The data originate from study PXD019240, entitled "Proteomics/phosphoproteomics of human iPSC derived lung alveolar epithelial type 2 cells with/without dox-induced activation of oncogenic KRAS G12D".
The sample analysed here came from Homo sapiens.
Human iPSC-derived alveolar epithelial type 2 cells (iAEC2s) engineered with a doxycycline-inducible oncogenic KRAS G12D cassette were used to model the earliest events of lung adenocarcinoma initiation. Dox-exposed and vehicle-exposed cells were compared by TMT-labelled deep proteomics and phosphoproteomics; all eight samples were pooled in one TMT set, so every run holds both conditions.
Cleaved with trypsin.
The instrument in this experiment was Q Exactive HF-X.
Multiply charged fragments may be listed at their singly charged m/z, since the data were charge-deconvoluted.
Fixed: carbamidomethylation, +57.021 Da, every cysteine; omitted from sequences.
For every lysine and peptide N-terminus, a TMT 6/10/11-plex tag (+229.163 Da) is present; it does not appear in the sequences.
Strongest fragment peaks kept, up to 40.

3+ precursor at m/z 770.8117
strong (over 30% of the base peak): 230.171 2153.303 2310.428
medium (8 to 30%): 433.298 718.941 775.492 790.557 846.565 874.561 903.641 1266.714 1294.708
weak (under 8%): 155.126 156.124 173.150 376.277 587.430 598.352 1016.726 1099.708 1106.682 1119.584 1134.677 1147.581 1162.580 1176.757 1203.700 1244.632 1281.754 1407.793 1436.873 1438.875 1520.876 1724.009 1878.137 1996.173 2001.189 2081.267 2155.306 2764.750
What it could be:
1) KMGVPYCIIKGK (very high, 99%)
Formula: C95[13C]16H188N20[15N]4O23S2
Explained intensity: 68%
Protein match: Large ribosomal subunit protein eL8 (RPL7A, P62424)
Precursor neutral mass: 2309.413 Da
Assigned peaks:
376.277,y1
433.298,y2
790.557,y3
903.641,y4
1016.726,y5
1176.757,y6
1436.873,y8
718.941,y8(2+)
1724.009,y11
587.430,b1
775.492,b3
874.561,b4
1134.677,b6
1294.708,b7
1407.793,b8
1520.876,b9
1878.137,b10
846.565,a4
1106.682,a6
1266.714,a7
2310.428,parent
230.171,cleaved tag